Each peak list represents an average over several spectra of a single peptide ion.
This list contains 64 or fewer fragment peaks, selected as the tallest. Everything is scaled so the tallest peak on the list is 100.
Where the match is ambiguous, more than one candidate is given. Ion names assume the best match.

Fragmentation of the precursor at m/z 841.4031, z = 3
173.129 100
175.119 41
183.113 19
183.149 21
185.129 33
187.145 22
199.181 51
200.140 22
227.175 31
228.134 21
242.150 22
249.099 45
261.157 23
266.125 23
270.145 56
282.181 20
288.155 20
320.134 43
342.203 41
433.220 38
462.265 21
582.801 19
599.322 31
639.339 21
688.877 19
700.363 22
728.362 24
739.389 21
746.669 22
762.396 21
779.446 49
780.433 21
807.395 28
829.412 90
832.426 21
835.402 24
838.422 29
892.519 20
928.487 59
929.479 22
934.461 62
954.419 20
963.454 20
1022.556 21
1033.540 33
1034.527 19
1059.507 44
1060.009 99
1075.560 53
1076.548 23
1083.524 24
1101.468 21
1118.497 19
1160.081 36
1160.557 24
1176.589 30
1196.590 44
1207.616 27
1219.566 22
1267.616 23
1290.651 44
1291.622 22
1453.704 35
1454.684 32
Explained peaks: y1 +R at 175.119, y4 +SSI at 462.265, y5 +H at 599.322, y6 +E at 728.362, y7 +T at 829.412, y8 +V at 928.487, y9 +F at 1075.560, y10 +T at 1176.589, y11 +N at 1290.651, y17(2+) at 963.454, b2 +QH at 266.125, b2-NH3 at 249.099, b3-NH3 at 320.134, b4-NH3 at 433.220, b9-NH3 at 954.419, b10-H2O at 1101.468, precursor-H2O(3+) at 835.402, internal SSI-H2O at 270.145, internal SSI at 288.155, y8 M+1 at 929.479, y9 M+1 at 1076.548
Putative peptide: QHALFSGDDF(+0.98)LNTFVTEHSSIR
Reliability: 99%
Matched intensity: 36%
Bond coverage: 11 of 21
Source protein: Enterobactin synthase component E (entE, P10378)
Species: Escherichia coli

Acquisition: The sample was obtained from Escherichia coli. Ions fragmented via HCD.